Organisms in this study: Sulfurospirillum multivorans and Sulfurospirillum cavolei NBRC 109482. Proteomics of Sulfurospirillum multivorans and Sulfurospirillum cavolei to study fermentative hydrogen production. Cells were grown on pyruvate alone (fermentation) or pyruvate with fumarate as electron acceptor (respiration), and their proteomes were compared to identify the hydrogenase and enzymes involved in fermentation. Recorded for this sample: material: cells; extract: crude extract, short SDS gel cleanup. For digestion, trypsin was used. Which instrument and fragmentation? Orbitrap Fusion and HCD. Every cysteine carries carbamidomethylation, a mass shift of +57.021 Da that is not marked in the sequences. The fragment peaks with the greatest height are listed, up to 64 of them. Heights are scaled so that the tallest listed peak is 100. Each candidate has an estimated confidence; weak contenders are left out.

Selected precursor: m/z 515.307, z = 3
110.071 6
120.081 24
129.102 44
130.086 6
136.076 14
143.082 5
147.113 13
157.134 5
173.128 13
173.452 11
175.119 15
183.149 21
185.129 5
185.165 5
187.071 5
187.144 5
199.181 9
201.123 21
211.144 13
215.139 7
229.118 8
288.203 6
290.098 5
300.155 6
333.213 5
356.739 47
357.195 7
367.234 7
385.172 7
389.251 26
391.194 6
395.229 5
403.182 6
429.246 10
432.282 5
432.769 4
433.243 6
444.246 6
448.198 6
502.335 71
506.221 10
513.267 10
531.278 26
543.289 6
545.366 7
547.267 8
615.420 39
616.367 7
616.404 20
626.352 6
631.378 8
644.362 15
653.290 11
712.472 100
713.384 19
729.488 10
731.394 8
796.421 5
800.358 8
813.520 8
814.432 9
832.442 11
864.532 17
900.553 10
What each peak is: {"y1": 175.119, "y2": 288.203, "y3": 389.251, "y4": 502.335, "y5": 615.420, "y6": 712.472, "y6(2+)": 356.739, "y7": 813.520, "y8": 900.553, "b4": 444.246, "b5": 531.278, "b6": 644.362, "b7": 731.394, "b8": 832.442, "b5-H2O": 513.267, "b6-H2O": 626.352, "b7-H2O": 713.384, "b7-H2O(2+)": 357.195, "b8-H2O": 814.432, "a6": 616.367, "internal IS-CO": 173.128, "internal PL-CO": 183.149, "internal LT-CO": 187.144, "internal IS": 201.123, "internal PL": 211.144, "internal LT": 215.139, "internal SDS": 290.098, "internal ISDS": 403.182}
Sequence: KISDSISTPLLTLR
Confidence: confident, 99%
Mods: none
Calculated monoisotopic mass: 1542.8981 Da
Intensity explained: 61%
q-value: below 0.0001